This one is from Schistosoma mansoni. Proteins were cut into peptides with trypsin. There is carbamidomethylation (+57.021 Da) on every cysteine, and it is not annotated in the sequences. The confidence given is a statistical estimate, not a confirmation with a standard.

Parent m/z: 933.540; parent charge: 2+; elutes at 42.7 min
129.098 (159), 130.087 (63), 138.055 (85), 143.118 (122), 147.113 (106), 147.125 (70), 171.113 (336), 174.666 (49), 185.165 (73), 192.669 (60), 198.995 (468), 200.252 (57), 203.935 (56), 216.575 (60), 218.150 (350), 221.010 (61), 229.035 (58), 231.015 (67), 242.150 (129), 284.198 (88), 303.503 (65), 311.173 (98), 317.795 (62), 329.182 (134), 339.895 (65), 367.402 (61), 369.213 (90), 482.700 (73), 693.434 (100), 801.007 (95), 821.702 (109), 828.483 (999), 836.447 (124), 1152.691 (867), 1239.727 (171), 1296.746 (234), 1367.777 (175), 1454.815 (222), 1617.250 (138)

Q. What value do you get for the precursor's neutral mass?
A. Evaluating 2 × (m/z − 1.00728) gives 1865.065 Da.

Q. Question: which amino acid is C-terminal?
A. It is lysine (K).

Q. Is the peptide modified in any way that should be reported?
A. Negative.

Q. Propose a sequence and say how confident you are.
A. AVLQSAGSPVKPATVLEAK
Posterior probability: 99%

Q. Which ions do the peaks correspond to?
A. y1-NH3 130.09; a2 143.12; y1 147.11; b2 171.11; y2 218.15; LQ internal 242.15; b3 284.20; y3-H2O 329.18; PATV internal 369.21; y8 828.48; y11 1152.69; y12 1239.73; y13 1296.75; y14 1367.78; y15 1454.82